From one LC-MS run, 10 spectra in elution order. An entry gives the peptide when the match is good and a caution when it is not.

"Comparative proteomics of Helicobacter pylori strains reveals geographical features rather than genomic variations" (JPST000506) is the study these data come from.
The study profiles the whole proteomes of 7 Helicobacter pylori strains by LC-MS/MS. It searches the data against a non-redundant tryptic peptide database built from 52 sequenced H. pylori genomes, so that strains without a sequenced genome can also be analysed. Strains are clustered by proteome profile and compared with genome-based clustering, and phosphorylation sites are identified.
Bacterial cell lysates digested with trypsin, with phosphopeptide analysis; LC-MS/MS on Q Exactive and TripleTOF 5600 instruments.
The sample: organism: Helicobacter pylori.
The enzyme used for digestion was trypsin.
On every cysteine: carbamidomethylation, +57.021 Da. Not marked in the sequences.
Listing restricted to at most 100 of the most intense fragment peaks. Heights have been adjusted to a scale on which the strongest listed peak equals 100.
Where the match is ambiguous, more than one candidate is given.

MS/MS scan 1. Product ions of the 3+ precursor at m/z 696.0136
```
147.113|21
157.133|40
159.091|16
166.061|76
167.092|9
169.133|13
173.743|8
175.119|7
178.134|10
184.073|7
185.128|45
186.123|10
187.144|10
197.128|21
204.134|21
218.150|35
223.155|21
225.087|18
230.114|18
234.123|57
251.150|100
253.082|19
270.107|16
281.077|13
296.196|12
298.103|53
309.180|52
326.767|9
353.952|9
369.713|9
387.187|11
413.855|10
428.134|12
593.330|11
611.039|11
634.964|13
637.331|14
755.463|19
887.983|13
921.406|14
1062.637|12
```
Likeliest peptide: unknown

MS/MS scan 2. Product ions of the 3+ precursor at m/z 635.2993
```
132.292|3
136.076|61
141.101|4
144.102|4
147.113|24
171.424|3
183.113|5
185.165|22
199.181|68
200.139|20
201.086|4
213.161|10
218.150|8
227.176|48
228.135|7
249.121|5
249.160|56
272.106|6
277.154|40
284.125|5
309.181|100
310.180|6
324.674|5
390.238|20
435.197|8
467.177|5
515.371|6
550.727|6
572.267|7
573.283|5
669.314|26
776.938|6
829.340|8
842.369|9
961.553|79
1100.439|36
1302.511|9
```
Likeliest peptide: no reliable match

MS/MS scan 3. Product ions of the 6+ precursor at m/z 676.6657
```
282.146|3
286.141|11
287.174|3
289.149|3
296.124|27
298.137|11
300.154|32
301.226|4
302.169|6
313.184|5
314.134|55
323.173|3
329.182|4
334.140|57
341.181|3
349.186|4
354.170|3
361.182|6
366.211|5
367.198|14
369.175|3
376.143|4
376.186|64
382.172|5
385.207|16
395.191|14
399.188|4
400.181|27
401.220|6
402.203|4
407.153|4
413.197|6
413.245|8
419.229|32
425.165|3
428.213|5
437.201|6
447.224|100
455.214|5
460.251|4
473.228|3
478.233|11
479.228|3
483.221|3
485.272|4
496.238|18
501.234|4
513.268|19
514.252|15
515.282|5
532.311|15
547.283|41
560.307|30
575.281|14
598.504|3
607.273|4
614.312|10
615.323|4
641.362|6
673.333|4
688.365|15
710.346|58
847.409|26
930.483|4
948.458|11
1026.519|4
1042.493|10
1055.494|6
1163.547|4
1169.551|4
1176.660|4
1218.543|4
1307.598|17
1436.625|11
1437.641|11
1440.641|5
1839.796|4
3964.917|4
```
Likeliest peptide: IFDTIQPDTVTPSSQIKPGMGQLHEGNNTTHYSVADR, probable
Molecular formula: C174H272N50O60S
Theoretical neutral mass: 4053.9491 Da
Explained intensity: 40%
From protein: Glutathione hydrolase proenzyme (ggt, A0AAW9KA90)
Species: Helicobacter pylori
Order not shown by the fragments: I1-D3, T4-N27, N28-T29, A35-R37
Peak annotations:
m/z 361.18: y3
m/z 460.25: y4
m/z 547.28: y5
m/z 710.35: y6
m/z 847.41: y7
m/z 948.46: y8
m/z 1163.55: y10
m/z 376.19: b3
m/z 286.14: internal TPS
m/z 296.12: internal PDT-H2O
m/z 302.17: internal TVT
m/z 314.13: internal PDT
m/z 329.18: internal SQI
m/z 385.21: internal VTPS
m/z 400.18: internal PSSQ
m/z 513.27: internal PSSQI
m/z 514.25: internal PDTVT
m/z 641.36: internal PSSQIK

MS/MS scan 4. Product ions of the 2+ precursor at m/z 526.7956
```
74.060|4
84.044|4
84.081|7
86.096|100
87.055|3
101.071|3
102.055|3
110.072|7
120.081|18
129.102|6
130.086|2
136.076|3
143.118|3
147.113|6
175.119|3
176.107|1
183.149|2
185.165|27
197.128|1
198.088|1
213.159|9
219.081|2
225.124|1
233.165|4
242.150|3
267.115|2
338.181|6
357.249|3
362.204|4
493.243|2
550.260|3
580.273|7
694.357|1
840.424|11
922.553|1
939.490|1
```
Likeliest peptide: IVFLSMSQK, probable
Molecular formula: C48H81N11O13S
Theoretical neutral mass: 1051.5736 Da
Explained intensity: 81%
From protein: Probable short-chain type dehydrogenase/reductase VdlC (vdlC, O05730)
Species: Helicobacter pylori
Order not shown by the fragments: F3-L4, S7-Q8
Peak annotations:
m/z 147.11: y1
m/z 362.20: y3
m/z 493.24: y4
m/z 580.27: y5
m/z 840.42: y7
m/z 939.49: y8
m/z 213.16: b2
m/z 129.10: y1-H2O
m/z 130.09: y1-NH3
m/z 338.18: y6-H2O 2+
m/z 185.17: a2
m/z 219.08: internal SM
m/z 84.04: imm Q-NH3
m/z 84.08: imm K-NH3
m/z 86.10: imm L/I
m/z 101.07: imm Q
m/z 120.08: imm F

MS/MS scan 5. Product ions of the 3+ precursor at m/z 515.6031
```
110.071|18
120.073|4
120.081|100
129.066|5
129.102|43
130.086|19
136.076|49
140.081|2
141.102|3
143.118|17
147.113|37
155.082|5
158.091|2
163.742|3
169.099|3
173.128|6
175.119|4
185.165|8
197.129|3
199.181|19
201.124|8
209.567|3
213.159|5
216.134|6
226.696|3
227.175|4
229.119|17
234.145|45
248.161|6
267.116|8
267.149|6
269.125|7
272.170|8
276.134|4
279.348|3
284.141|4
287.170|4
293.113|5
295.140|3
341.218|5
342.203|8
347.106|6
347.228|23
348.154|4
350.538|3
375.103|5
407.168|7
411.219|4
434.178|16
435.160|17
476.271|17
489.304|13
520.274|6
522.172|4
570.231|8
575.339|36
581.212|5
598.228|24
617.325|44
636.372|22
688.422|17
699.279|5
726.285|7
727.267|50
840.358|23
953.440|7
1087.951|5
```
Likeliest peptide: unknown

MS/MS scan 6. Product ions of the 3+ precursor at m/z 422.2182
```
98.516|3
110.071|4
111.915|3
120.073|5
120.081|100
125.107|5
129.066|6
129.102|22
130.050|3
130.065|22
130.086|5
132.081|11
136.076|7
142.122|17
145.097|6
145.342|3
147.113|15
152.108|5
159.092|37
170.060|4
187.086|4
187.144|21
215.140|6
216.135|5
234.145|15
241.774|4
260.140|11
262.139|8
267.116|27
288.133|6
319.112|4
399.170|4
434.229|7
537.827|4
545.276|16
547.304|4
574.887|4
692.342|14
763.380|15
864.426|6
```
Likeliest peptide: TLTWESLATDK, probable
Molecular formula: C56H89N13O20
Theoretical neutral mass: 1263.6347 Da
Explained intensity: 30%
From protein: DNA polymerase III subunit gamma/tau (dnaX, O25419)
Species: Helicobacter pylori
Order not shown by the fragments: T1-L2, T3-W4, E5-S6, A8-T9
Peak annotations:
m/z 147.11: y1
m/z 262.14: y2
m/z 434.23: y4
m/z 547.30: y5
m/z 763.38: y7
m/z 215.14: b2
m/z 129.10: y1-H2O
m/z 130.09: y1-NH3
m/z 187.14: a2
m/z 159.09: imm W

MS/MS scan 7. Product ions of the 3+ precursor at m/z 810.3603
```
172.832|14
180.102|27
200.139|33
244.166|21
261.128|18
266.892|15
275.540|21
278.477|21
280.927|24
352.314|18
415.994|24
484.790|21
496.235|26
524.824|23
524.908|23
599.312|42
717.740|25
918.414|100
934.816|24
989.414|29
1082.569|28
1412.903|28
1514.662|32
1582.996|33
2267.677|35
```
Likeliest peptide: no reliable match

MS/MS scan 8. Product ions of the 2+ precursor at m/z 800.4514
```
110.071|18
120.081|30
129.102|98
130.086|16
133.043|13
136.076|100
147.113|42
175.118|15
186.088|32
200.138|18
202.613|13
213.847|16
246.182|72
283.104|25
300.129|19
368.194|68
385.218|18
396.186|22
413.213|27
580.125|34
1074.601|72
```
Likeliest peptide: QGNIITKIEEVEVK, probable
Molecular formula: C70H122N18O24
Theoretical neutral mass: 1598.8879 Da
Explained intensity: 57%
Order not shown by the fragments: Q1-G2, T6-E12
Peak annotations:
m/z 147.11: y1
m/z 246.18: y2
m/z 1074.60: y9
m/z 186.09: b2
m/z 300.13: b3
m/z 413.21: b4
m/z 129.10: y1-H2O
m/z 130.09: y1-NH3
m/z 283.10: b3-NH3
m/z 396.19: b4-NH3
m/z 385.22: a4

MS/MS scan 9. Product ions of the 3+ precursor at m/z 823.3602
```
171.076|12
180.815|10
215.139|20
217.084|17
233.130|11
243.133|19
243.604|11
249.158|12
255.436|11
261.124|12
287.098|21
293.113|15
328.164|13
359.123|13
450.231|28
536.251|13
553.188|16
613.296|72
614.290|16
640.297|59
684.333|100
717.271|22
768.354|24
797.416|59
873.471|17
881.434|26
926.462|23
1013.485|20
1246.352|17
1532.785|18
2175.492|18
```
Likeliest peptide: QDDQTEPTFYETSELAYSSTR, probable
Molecular formula: C105H154N26O43
Theoretical neutral mass: 2467.0663 Da
Explained intensity: 58%
Order not shown by the fragments: Q1-D3, Q4-E6, P7-T12, S18-R21
Peak annotations:
m/z 450.23: y4
m/z 613.30: y5
m/z 684.33: y6
m/z 797.42: y7
m/z 926.46: y8
m/z 1013.49: y9
m/z 359.12: b3
m/z 717.27: b6
m/z 768.35: y13-H2O 2+
m/z 215.14: internal EL-CO
m/z 217.08: internal SE
m/z 243.13: internal EL
m/z 293.11: internal YE

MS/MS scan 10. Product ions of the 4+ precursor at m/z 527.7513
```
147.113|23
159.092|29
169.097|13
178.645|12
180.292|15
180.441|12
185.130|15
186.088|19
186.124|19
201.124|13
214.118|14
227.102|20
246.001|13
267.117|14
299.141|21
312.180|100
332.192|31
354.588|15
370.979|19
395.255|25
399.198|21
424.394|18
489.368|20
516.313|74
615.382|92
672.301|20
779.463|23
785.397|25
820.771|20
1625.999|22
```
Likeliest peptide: unassigned